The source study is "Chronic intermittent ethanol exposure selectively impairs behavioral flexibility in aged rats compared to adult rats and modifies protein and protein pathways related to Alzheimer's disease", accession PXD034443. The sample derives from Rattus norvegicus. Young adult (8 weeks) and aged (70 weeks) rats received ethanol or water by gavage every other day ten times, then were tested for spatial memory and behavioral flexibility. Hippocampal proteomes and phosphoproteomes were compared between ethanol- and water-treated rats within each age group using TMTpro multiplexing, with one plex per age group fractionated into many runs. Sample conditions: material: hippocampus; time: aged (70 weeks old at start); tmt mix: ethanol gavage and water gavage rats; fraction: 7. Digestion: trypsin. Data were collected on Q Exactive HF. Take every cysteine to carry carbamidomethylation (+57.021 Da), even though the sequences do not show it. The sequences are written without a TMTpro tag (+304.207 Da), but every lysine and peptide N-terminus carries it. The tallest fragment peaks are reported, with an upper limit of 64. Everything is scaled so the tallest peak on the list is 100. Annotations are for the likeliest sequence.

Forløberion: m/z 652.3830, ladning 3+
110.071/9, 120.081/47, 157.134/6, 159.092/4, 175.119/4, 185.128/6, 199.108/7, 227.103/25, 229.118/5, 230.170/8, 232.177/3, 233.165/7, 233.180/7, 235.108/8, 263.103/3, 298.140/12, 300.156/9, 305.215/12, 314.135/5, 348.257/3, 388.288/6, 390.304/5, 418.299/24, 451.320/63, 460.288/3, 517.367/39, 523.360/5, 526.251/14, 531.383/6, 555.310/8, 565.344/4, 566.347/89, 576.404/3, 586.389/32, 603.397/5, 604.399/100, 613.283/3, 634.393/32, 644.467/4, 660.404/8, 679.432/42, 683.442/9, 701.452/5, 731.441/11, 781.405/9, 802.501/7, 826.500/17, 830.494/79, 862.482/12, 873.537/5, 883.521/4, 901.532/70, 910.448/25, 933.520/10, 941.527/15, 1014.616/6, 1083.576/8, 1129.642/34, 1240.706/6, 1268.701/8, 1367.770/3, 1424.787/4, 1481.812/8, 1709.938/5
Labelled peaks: 451.320 (y1), 566.347 (y2), 679.432 (y3), 826.500 (y4), 941.527 (y5), 418.299 (b1), 517.367 (b2), 604.399 (b3), 701.452 (b4), 830.494 (b5), 901.532 (b6), 1014.616 (b7), 1129.642 (b8), 586.389 (b3-H2O), 683.442 (b4-H2O), 883.521 (b6-H2O), 390.304 (a1), 576.404 (a3), 802.501 (a5), 873.537 (a6), 157.134 (AL-CO internal), 185.128 (AL internal), 199.108 (PE-CO internal), 227.103 (PE internal), 229.118 (LD internal), 235.108 (DF-CO internal), 263.103 (DF internal), 298.140 (PEA internal), 300.156 (ALD internal), 314.135 (SPE internal), 526.251 (PEALD internal), 120.081 (immonium F), 305.215 (tag ion)
Peptide call: LVSPEALDFLDK
Confidence: 0.99
PTMs: only the fixed ones | Elemental formula: C78[13C]14H149N15[15N]4O26 | Error: -0.0 ppm | Matched intensity: 77% | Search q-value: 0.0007 | Observed mass: 1954.127 Da | Peptide ends: one end was not made by the enzyme | Residues whose order the peaks leave open: none